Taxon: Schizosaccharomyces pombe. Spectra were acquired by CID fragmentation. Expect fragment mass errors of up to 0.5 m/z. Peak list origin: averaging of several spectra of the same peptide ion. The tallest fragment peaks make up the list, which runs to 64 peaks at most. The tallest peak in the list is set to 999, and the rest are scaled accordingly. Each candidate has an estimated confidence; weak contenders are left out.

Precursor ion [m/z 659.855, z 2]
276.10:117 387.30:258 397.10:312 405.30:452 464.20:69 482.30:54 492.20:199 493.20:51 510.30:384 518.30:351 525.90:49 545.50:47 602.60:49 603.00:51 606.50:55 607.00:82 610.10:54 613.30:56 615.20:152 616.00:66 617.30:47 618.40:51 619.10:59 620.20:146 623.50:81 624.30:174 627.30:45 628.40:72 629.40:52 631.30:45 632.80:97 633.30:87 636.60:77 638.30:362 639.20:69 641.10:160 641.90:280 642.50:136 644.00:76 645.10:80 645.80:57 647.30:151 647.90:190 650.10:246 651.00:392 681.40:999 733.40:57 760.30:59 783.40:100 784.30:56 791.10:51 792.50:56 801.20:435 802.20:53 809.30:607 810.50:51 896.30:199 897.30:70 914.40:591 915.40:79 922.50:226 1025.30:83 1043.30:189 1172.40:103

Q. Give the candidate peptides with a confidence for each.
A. ALVLIQGSC[Carbamidomethyl]TEK
Estimated confidence: 99%
Alternatives: none close

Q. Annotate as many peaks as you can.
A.
- y2, 276.10
- b4, 397.10
- y7++, 405.30
- a5, 482.30
- b5-H2O, 492.20
- b5-H2O isotope, 493.20
- b5, 510.30
- y9++, 518.30
- y5, 624.30
- b6, 638.30
- b6 isotope, 639.20
- precursor-H2O++, 651.00
- y6, 681.40
- y7, 809.30
- y8, 922.50
- b10, 1043.30
- b11, 1172.40

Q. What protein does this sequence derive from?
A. Kinesin-like protein 1 (klp1, Q92376), residues 305 to 316.

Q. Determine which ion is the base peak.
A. m/z 681.40, ion y6, the last 6 residues (GSCTEK), charge 1+.